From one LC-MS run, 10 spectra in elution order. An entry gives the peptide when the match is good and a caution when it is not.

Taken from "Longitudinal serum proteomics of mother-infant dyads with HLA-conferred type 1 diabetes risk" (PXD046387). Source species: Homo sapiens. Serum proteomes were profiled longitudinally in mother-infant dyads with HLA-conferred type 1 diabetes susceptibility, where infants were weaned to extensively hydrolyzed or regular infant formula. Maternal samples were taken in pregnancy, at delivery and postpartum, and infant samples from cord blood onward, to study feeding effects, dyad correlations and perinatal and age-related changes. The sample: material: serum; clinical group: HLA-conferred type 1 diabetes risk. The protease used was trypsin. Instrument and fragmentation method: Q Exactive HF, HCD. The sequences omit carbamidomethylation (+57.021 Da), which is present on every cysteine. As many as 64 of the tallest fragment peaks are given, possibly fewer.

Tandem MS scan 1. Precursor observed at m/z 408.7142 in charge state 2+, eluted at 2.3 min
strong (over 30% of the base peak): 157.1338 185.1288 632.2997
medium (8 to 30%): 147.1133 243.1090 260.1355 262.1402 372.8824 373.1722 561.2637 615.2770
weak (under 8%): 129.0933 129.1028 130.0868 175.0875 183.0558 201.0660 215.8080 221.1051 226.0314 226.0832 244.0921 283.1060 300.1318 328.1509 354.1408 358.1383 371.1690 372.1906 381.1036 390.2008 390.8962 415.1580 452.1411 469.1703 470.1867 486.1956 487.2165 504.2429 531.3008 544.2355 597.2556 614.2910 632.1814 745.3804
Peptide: ALAGNQDK
How sure: near certain
Ions assigned:
ion	m/z
y1-H2O	129.1028
y1-NH3	130.0868
y1	147.1133
a2	157.1338
b2	185.1288
internal NQ	243.1090
internal QD	244.0921
y2	262.1402
internal GNQ	300.1318
internal NQD	358.1383
internal AGNQ	371.1690
y3-H2O	372.1906
y3-NH3	373.1722
y3	390.2008
internal GNQD	415.1580
y4-NH3	487.2165
y4	504.2429
y5-NH3	544.2355
y5	561.2637
y6-H2O	614.2910
y6-NH3	615.2770
y6	632.2997
y7	745.3804

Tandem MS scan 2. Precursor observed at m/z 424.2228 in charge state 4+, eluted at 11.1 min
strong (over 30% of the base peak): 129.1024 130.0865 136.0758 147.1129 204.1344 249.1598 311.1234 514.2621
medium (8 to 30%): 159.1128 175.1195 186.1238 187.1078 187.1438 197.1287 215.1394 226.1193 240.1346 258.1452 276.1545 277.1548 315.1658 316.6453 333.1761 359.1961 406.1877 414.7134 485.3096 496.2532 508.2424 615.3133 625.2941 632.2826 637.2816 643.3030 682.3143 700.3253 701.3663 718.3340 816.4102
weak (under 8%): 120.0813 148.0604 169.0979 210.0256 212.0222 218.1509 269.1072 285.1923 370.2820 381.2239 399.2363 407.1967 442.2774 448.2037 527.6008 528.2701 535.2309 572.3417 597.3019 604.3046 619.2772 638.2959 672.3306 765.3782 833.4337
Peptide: SNLVCHRRIHSGEK picked at isotope +1
How sure: long shot
Ions assigned:
ion	m/z
y1-H2O	129.1024
y1-NH3	130.0865
y1	147.1129
y2-H2O	258.1452
y2	276.1545
b3	315.1658
y3	333.1761
b11-NH3^2	672.3306
b13-NH3^2	765.3782

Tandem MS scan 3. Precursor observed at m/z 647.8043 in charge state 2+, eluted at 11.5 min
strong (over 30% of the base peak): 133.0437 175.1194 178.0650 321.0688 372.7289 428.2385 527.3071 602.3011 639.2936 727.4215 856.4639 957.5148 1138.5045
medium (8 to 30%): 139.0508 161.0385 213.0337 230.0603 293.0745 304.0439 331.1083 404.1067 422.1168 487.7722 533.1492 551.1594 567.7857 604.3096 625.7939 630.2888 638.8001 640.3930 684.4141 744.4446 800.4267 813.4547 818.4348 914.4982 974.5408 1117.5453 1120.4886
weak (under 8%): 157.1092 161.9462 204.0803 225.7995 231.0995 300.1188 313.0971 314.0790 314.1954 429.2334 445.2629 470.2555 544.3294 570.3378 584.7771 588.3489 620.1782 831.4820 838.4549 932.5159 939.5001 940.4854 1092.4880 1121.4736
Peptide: CCTESLVNRR
How sure: near certain
Ions assigned:
ion	m/z
a1	133.0437
y1-H2O	157.1092
y1	175.1194
internal TE	231.0995
a2	293.0745
y2-NH3	314.1954
b2	321.0688
y6^2	372.7289
b3-H2O	404.1067
b3	422.1168
y3-NH3	428.2385
internal ESLV	429.2334
y3	445.2629
y8^2	487.7722
y4-NH3	527.3071
b4-H2O	533.1492
y4	544.3294
b4	551.1594
y9^2	567.7857
b5-H2O	620.1782
p-H2O^2	638.8001
p-NH3^2	639.2936
y5-NH3	640.3930
y6-NH3	727.4215
y6	744.4446
y7-NH3	856.4639
y8-NH3	957.5148
y8	974.5408
a9	1092.4880
y9-NH3	1117.5453
b9	1120.4886

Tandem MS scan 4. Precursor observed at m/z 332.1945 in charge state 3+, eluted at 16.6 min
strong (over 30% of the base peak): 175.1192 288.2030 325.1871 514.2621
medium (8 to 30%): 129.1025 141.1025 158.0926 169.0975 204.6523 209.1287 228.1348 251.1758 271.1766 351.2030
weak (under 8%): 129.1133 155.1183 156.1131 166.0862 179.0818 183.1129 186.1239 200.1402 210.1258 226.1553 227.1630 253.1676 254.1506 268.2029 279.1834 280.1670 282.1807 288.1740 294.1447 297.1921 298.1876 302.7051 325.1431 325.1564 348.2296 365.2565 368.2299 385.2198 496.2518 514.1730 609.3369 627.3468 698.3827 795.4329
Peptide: AKPALED[Dehydrated]LR
How sure: likely
Other possibilities: AKPALE[Dehydrated]DLR, long shot
Ions assigned for the leading candidate:
ion	m/z
imm R	129.1133
internal PA-CO	141.1025
y1-NH3	158.0926
internal PA	169.0975
y1	175.1192
b2-NH3	183.1129
b2	200.1402
internal KP	226.1553
y2-NH3	271.1766
b3-H2O	279.1834
b3-NH3	280.1670
internal PAL	282.1807
y2	288.2030
b3	297.1921
b4-NH3	351.2030
b4	368.2299
y3	385.2198
y4-H2O	496.2518
y4	514.2621
y5-H2O	609.3369
y5	627.3468
y6	698.3827
y7	795.4329

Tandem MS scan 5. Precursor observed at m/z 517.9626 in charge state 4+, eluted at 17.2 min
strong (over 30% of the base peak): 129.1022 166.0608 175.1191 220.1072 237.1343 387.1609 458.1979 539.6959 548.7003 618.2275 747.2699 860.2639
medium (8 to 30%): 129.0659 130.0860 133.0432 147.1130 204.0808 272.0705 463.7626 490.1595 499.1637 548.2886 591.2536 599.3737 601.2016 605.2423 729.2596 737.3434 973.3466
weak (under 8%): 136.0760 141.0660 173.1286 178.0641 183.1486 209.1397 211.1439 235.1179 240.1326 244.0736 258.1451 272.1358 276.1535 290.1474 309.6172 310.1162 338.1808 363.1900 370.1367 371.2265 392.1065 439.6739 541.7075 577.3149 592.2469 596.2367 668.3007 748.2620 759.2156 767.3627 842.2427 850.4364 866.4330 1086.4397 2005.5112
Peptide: VHTECCHGDLLECAD[Dehydrated]DR
How sure: toss-up
Other possibilities: VHTECCHGDLLECADD[Dehydrated]R, long shot
Ions assigned for the leading candidate:
ion	m/z
imm C(cam)	133.0432
y1	175.1191
a2	209.1397
b2	237.1343
y2-H2O	272.1358
y2	290.1474
y5^2	309.6172
internal HGD	310.1162
b3	338.1808
y3-NH3	370.1367
y3	387.1609
y4	458.1979
b9-H2O^2	539.6959
b9^2	548.7003
b10-H2O^2	596.2367
y5-NH3	601.2016
b10^2	605.2423
y5	618.2275
y6-H2O	729.2596
y6	747.2699

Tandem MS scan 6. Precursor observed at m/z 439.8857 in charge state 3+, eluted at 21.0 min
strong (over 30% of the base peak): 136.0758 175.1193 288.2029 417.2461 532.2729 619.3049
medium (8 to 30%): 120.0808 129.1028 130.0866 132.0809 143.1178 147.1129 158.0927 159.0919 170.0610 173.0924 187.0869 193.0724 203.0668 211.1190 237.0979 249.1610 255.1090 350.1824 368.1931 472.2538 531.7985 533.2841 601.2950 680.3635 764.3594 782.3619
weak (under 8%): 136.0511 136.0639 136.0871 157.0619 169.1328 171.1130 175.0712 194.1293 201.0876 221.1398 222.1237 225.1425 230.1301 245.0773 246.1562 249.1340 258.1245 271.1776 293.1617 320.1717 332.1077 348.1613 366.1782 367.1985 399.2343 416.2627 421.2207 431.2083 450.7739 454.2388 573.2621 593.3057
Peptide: TH[Oxidation]LAPYSDELR
How sure: likely
Ions assigned:
ion	m/z
imm Y	136.0758
y1-NH3	158.0927
internal SD-CO	175.0712
y1	175.1193
internal SD	203.0668
b2-H2O	237.0979
internal DE	245.0773
b2	255.1090
y4-NH3^2	258.1245
y2-NH3	271.1776
y2	288.2029
internal SDE	332.1077
b3	368.1931
y3-H2O	399.2343
y3	417.2461
b4-H2O	421.2207
y7-H2O^2	431.2083
y4	532.2729
y5-H2O	601.2950
y5	619.3049
y6-H2O	764.3594
y6	782.3619

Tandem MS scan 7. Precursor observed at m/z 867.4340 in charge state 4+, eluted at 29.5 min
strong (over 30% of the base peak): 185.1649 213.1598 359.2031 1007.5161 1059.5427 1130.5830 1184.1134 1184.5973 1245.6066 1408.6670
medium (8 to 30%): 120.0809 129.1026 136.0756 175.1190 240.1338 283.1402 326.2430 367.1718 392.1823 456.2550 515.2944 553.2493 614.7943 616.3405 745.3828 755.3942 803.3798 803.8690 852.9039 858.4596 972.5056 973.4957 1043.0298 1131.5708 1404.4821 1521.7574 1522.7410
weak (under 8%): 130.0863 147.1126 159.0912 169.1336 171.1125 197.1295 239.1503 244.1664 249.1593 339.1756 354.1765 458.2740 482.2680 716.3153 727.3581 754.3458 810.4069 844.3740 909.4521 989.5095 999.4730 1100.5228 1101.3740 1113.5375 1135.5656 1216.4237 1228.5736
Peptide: unidentified

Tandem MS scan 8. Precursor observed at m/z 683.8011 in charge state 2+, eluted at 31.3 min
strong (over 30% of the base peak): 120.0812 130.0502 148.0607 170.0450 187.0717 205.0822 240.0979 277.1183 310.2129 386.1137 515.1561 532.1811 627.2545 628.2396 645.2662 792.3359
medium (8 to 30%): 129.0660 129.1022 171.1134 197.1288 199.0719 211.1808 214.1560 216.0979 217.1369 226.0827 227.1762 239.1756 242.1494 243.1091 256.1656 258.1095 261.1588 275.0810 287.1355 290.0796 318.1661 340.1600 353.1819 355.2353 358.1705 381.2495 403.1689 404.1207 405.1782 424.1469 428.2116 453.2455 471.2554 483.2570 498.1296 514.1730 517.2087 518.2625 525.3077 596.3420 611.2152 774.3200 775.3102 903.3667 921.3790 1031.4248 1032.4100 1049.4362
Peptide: QNCELFEQLGE
How sure: near certain
Ions assigned:
ion	m/z
imm F	120.0812
y1-H2O	130.0502
y1	148.0607
internal LG	171.1134
y2-H2O	187.0717
y2	205.0822
internal QL-CO	214.1560
b2-NH3	226.0827
internal EQ-H2O	240.0979
internal QL	242.1494
b2	243.1091
internal EQ	258.1095
internal LF	261.1588
internal NC	275.0810
internal FE	277.1183
internal CE	290.0796
y3	318.1661
b3-NH3	386.1137
internal NCE	404.1207
internal FEQ	405.1782
y4-H2O	428.2116
b4-H2O	514.1730
b4-NH3	515.1561
internal NCEL	517.2087
internal LFEQ	518.2625
b4	532.1811
b5-H2O	627.2545
b5-NH3	628.2396
b5	645.2662
b6-H2O	774.3200
b6-NH3	775.3102
b6	792.3359
b7-H2O	903.3667
b7	921.3790
b8-H2O	1031.4248
b8-NH3	1032.4100
b8	1049.4362

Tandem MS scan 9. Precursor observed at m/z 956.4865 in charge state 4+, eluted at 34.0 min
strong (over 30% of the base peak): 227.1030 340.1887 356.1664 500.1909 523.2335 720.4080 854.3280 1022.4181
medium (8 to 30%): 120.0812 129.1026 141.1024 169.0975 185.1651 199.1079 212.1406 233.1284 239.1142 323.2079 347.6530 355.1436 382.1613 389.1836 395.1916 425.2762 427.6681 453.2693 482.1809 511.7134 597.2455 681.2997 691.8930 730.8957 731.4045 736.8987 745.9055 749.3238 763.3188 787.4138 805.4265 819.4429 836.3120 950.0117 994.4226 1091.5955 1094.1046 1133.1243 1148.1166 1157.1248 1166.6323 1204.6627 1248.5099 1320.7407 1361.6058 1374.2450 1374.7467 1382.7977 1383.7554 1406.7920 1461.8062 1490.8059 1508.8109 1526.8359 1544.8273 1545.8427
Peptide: not identified

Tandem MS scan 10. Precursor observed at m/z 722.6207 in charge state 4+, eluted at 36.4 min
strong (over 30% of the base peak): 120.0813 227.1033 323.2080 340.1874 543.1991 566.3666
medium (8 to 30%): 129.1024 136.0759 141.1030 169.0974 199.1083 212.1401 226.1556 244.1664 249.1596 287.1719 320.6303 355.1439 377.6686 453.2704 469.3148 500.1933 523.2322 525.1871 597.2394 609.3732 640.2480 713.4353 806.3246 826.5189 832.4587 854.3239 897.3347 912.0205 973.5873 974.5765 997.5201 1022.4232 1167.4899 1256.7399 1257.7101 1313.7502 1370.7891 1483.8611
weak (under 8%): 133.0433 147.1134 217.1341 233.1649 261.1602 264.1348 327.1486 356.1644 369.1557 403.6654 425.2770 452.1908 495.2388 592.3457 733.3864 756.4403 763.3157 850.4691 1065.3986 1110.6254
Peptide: [Carbamyl]-THTCPPCPAPELLGGPSVFLFPPKPK
How sure: very likely
Ions assigned:
ion	m/z
imm F	120.0813
y1-H2O	129.1024
imm C(cam)	133.0433
internal PA-CO	141.1030
y1	147.1134
internal PA	169.0974
internal PE-CO	199.1083
y2-H2O	226.1556
internal PE	227.1033
internal FL-CO	233.1649
y2	244.1664
internal FL	261.1602
b5^2	320.6303
internal PPK	323.2080
internal PEL	340.1874
internal CPP	355.1439
b6^2	369.1557
internal PELL	453.2704
y4	469.3148
internal PPCPA	523.2322
b4-H2O	525.1871
b4	543.1991
y5	566.3666
b5	640.2480
y6	713.4353
y7	826.5189
b7	897.3347
y17^2	912.0205
y8	973.5873
y11	1256.7399
y12	1313.7502
y13	1370.7891
y14	1483.8611